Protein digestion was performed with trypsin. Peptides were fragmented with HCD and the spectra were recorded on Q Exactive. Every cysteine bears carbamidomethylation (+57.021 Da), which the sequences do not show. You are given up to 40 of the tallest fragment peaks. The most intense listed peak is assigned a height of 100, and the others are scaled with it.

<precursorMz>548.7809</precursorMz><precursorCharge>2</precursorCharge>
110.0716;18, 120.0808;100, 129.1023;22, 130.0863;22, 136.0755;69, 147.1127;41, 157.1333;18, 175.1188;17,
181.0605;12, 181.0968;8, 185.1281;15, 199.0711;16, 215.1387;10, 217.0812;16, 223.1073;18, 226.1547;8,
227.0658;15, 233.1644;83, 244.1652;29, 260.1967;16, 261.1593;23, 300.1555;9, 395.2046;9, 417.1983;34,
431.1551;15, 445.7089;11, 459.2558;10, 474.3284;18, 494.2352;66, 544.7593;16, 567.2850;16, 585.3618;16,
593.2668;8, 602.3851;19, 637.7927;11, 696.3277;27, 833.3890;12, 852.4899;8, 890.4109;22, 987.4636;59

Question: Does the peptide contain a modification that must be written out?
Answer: No modification to report.

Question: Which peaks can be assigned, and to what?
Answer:
y1 +K: 147.1127
y2 +I: 260.1967
y4 +TL: 474.3284
y5 +Q: 602.3851
y7 +SY: 852.4899
y1-H2O: 129.1023
y1-NH3: 130.0863
y5-NH3: 585.3618
b2-H2O: 227.0658
a2: 217.0812
immonium Y: 136.0755

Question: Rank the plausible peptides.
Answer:
- EDSYQTLIK | confident, 99%

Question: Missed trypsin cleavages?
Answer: None.